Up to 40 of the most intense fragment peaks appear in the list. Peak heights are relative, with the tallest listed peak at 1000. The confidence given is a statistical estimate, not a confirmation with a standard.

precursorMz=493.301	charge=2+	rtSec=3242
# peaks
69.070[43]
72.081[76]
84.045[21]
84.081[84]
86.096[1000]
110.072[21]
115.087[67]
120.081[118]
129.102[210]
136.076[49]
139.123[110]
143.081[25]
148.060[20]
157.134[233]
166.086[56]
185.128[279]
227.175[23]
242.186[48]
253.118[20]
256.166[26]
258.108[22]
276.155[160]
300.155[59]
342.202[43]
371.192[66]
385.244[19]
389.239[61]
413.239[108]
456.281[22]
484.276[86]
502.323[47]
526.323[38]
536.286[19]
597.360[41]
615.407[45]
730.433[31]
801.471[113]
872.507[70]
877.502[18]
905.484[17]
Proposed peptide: IAADILIKE, probability 0.99
Mods: none
Chemical formula: C45H80N10O14
Monoisotopic mass: 984.5855 Da
Share of listed intensity explained: 77%
Bonds covered: 8 of 8
From protein: HEAT repeat-containing protein 1 (HEATR1, Q9H583)
Precursor neutral mass: 984.587 Da
Peak assignments: 86.096 L/I immonium | 185.128 b2 | 157.134 a2 | 276.155 y2 | 801.471 y7 | 413.239 internal ADIL | 484.276 b5 | 84.081 K-NH3 immonium | 872.507 y8 | 115.087 internal AA-CO | 371.192 b4 | 389.239 y3 | 300.155 internal ADI | 242.186 internal IK | 502.323 y4 | 615.407 y5 | 342.202 internal DIL | 597.360 b6 | 730.433 y6 | 256.166 b3 | 143.081 internal AA | 227.175 internal IL | 258.108 internal AAD | 456.281 a5 | 84.045 E-H2O immonium | 148.060 y1

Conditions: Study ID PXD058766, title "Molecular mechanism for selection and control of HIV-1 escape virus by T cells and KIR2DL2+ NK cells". Organisms in this study: Homo sapiens and Human immunodeficiency virus 1. Sample conditions: strain: CD4.221-C*12:02; material: B lymphoblastoid cells; treatment: HIV-1 NL4-3 PolV472A infection; genotype: virus Pol V472A mutant; time: 3 days post infection; extract: HLA class I peptides (W6/32 immunoprecipitation); fraction: even fraction pool. Was there a digestion step? No, the peptides were measured without protease treatment. Instrument for these spectra: Q Exactive HF.